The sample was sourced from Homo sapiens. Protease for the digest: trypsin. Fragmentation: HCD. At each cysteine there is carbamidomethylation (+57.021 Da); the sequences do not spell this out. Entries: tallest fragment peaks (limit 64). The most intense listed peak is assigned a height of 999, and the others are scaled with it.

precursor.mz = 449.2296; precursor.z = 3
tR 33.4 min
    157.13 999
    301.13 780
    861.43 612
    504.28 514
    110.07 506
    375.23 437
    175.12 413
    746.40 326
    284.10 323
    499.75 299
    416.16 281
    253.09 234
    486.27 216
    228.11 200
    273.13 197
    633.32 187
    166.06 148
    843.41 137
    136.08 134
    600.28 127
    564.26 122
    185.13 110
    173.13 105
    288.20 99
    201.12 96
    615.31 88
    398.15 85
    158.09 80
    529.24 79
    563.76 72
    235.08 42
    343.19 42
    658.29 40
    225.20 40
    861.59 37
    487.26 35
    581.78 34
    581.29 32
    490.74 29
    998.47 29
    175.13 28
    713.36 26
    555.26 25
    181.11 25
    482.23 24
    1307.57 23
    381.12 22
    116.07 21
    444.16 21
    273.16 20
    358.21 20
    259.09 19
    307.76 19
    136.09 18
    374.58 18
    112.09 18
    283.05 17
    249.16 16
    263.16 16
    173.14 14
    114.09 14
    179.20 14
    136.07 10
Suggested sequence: AIYHDLEQ[+0.9840]SIR
Conf.: confident
Mods: deamidation on Q8 | Elemental formula: C59H92N16O20 | Calculated monoisotopic mass: 1344.6674 Da | Intensity explained: 81% | Observed mass: 1344.667 Da | Order not fixed by the main ion series: A1-I2
Ions assigned:
157.13,a2
301.13,internal-YH
861.43,y7
504.28,y4
110.07,immonium H
375.23,y3
175.12,y1
746.40,y6
499.75,y8^2
416.16,internal-YHD
253.09,internal-HD
486.27,y4-18
273.13,internal-YH-28
633.32,y5
843.41,y7-18
136.08,immonium Y
600.28,b5
185.13,b2
173.13,internal-SI-28
288.20,y2
201.12,internal-SI
615.31,y5-18
158.09,y1-17
529.24,internal-IYHD
490.74,y8-18^2
713.36,b6
358.21,y3-17
259.09,internal-EQ[+0.9840]
112.09,immonium R-17